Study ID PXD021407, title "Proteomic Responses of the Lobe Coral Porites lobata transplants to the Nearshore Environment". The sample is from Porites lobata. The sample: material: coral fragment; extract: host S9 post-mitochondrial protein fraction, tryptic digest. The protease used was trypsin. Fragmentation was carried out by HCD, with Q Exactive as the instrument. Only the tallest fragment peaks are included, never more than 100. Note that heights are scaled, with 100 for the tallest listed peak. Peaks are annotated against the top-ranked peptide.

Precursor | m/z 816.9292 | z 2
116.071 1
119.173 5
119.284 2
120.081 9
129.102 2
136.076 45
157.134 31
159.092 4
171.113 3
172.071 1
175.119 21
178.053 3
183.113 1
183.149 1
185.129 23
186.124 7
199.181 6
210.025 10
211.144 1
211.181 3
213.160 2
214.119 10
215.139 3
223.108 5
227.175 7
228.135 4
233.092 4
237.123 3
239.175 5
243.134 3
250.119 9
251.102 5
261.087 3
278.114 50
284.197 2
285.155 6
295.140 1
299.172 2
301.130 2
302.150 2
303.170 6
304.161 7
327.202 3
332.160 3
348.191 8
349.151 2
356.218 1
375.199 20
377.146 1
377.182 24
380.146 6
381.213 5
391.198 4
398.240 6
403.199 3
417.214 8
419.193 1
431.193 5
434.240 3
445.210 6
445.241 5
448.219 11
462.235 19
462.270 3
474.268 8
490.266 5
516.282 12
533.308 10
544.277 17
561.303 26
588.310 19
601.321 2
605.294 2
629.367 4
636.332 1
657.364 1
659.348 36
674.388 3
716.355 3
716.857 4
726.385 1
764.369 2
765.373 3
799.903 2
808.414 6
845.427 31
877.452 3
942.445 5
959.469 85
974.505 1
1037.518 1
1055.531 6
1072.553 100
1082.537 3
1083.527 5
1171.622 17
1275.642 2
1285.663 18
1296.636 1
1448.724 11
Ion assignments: {"immonium Y": 136.076, "a2": 157.134, "immonium W": 159.092, "int VA": 171.113, "y1": 175.119, "b2": 185.129, "int NV-CO": 186.124, "int VI": 213.160, "int NV": 214.119, "int IN": 228.135, "int YN-CO": 250.119, "int YN": 278.114, "int ANV": 285.155, "int NW": 301.130, "y2": 304.161, "int NVI": 327.202, "b3": 348.191, "y3": 375.199, "int YNV": 377.182, "int IYN": 391.198, "a4": 434.240, "b4-NH3": 445.210, "b4": 462.235, "y4": 474.268, "int IYNV": 490.266, "a5": 533.308, "b5-NH3": 544.277, "b5": 561.303, "y5": 588.310, "b6-NH3": 657.364, "y6": 659.348, "b6": 674.388, "y12-NH3++": 716.355, "y12-NH3++ iso1": 716.857, "parent-NH3++": 808.414, "y7": 845.427, "y8-NH3": 942.445, "y8": 959.469, "b8": 974.505, "y9-NH3": 1055.531, "y9": 1072.553, "y10": 1171.622, "y11": 1285.663, "y12": 1448.724}
Ranked matches:
1. AIYNVINWANVAER (0.99)
Chemical formula: C74H113N21O21
Calculated monoisotopic mass: 1631.8420 Da
Mass error: +1.1 ppm
Explained intensity: 78%
Cleavages seen: 12 of 13
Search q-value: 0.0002
Source protein: Superoxide dismutase (PLOB_00028443, A0ABN8NUI1)
Taxon: Porites lobata
Precursor neutral mass: 1631.844 Da
Residues whose order the peaks leave open: A1-I2